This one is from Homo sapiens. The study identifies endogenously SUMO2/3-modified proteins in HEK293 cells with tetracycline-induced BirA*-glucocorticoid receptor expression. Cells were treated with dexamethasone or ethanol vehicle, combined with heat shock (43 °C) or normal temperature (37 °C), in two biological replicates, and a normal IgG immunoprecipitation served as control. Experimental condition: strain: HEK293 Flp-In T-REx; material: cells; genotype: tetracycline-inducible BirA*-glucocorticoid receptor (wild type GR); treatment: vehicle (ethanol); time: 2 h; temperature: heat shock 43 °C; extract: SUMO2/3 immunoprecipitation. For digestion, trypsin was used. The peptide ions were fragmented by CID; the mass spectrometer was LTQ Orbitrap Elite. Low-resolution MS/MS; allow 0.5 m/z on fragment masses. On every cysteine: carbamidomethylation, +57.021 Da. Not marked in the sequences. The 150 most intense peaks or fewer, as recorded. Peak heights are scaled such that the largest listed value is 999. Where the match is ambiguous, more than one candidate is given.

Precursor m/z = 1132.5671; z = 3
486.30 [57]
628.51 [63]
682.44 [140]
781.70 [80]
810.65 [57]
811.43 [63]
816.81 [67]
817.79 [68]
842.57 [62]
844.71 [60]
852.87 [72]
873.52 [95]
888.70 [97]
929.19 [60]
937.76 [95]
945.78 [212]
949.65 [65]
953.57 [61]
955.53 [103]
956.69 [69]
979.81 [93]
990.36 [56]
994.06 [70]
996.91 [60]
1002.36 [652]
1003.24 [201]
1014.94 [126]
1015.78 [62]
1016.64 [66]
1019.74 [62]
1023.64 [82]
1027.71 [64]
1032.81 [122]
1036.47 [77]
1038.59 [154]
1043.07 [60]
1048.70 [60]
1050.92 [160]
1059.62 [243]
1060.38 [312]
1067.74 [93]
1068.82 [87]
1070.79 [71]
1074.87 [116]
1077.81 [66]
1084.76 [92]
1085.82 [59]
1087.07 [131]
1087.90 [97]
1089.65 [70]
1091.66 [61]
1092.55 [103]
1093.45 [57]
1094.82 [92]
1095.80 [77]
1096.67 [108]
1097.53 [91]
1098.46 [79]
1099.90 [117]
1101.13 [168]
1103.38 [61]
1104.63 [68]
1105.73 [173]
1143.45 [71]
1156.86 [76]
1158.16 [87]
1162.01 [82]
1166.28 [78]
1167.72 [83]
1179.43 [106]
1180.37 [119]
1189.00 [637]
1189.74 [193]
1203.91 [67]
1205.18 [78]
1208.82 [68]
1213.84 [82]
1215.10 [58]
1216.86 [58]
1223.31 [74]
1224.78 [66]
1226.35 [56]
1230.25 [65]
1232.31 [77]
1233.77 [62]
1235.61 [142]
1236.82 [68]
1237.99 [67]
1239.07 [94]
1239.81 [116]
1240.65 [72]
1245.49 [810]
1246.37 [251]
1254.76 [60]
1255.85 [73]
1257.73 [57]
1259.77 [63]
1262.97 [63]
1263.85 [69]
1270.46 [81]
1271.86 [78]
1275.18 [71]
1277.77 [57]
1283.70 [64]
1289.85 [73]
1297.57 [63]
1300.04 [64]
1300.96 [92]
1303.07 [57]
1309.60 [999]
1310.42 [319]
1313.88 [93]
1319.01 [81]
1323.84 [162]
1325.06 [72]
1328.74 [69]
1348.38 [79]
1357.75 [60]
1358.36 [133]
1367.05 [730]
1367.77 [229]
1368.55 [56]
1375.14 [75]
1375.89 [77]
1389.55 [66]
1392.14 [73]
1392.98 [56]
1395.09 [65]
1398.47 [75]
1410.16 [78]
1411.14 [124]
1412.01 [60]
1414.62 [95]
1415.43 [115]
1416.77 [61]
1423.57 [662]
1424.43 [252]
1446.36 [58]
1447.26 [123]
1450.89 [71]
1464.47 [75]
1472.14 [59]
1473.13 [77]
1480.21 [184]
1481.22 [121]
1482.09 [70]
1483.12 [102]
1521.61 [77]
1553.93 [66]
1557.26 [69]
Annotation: 682.44 y6, 1002.36 y19^2, 1060.38 y20^2, 1067.74 y10, 1074.87 b30^3, 1105.73 b20-H2O^2, 1189.00 y22^2, 1245.49 y23^2, 1255.85 y12, 1277.77 b11, 1309.60 y24^2, 1367.05 y25^2, 1423.57 y26^2, 1480.21 y27^2
Possible sequences:
  AFAM(+15.99)IIDKLEEDINSSMTN(+0.98)STAASRPPVTLR, probability 40%
  AFAM(+15.99)IIDKLEEDIN(+0.98)SSMTNSTAASRPPVTLR, probability 35%
The site of the modification is ambiguous.